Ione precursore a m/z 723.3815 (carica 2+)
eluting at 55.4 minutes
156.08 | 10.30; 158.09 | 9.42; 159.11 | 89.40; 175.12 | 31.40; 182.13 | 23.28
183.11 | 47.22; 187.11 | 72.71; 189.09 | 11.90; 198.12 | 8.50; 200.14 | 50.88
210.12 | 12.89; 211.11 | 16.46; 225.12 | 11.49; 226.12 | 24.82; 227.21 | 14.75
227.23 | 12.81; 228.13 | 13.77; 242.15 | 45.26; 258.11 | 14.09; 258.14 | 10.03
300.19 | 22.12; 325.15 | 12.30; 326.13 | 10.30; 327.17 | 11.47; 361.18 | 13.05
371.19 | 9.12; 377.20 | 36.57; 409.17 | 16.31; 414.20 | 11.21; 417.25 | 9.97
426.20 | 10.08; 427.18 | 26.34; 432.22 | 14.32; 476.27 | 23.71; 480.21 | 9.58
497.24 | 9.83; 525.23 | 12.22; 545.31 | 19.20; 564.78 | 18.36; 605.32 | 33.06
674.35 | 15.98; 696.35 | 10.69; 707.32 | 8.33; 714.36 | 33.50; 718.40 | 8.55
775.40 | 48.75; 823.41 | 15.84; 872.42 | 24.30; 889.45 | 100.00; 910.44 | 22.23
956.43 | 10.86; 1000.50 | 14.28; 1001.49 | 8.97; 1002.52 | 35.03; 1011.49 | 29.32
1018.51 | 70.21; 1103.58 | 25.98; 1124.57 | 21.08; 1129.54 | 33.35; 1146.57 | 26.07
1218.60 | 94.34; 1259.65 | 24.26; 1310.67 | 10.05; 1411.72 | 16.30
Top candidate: SVLQENGIEVTEK
Match confidence: 0.99
Elemental formula: C61H104N16O24
Monoisotopic mass: 1444.7409 Da
Mass error: +5.2 ppm
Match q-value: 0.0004
Order not shown by the fragments: S1-V2, E5-G7, T11-K13
Ion assignments:
159.11,a2
187.11,b2
1018.51,y9
377.20,y3
1129.54,y10-NH3
605.32,y5
1146.57,y10
1259.65,y11
476.27,y4
300.19,b3
564.78,y10-H2O++
1000.50,y9-H2O
414.20,ENGI internal
258.14,y2-H2O
371.19,LQE internal
1001.49,y9-NH3
718.40,y6

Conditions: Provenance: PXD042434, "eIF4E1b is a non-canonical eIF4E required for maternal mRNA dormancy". Source organism: Danio rerio. Proteins were proteolysed with trypsin. The fragments were produced by HCD.